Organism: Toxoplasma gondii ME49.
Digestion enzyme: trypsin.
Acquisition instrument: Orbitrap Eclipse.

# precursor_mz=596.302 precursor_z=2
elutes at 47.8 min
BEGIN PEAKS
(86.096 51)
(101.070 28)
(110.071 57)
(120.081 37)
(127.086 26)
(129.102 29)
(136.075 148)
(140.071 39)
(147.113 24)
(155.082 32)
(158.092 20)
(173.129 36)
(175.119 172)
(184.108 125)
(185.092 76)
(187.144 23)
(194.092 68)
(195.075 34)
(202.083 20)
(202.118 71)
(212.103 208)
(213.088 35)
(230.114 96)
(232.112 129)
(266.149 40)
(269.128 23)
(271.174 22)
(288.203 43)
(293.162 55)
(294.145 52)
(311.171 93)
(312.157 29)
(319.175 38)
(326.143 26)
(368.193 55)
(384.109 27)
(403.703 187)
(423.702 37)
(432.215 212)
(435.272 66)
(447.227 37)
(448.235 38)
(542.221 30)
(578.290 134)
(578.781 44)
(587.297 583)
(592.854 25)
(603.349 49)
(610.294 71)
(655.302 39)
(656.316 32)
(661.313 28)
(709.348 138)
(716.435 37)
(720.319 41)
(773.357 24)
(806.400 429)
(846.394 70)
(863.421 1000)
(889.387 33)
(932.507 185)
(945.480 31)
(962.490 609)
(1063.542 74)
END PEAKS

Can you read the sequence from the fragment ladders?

The precursor ion at m/z 596.302 carries charge 2+, so its neutral mass is 1190.589 Da.

y series, reading in from the C-terminus, initial value water plus a proton (19.018):
y1 175.119: +156.101 = R
y2 288.203: +113.084 = L/I
y3 435.272: +147.069 = F
y5 709.348: +274.076 = a gap that could be C(+57.02) + N
y6 806.400: +97.052 = P
y7 863.421: +57.021 = G
y8 962.490: +99.069 = V
y9 1063.542: +101.052 = T
End of the y ladder to MH+: 128.05 = Q

Sequence with mass gaps: QTVGP{274.076}FLR. L stands for leucine or isoleucine, which have the same mass.

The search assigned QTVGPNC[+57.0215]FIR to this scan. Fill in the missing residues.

274.076 = NC[+57.0215] (calculated 274.074)
Total: 1190.587 Da calculated, 1190.589 Da from the precursor.

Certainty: confident
Matched peaks: {"imm(L/I)": 86.10, "a1": 101.07, "imm(F)": 120.08, "internal GP-CO": 127.09, "internal GP": 155.08, "y1-NH3": 158.09, "y1": 175.12, "a2": 202.12, "b2-H2O": 212.10, "b2-NH3": 213.09, "b2": 230.11, "y2-NH3": 271.17, "y2": 288.20, "b3-H2O": 311.17, "b3-NH3": 312.16, "b4-H2O": 368.19, "y6 2+": 403.70, "y7-NH3 2+": 423.70, "y7 2+": 432.22, "y3": 435.27, "precursor-H2O 2+": 587.30, "y5": 709.35, "y6": 806.40, "y7-NH3": 846.39, "y7": 863.42, "y8": 962.49, "y9": 1063.54}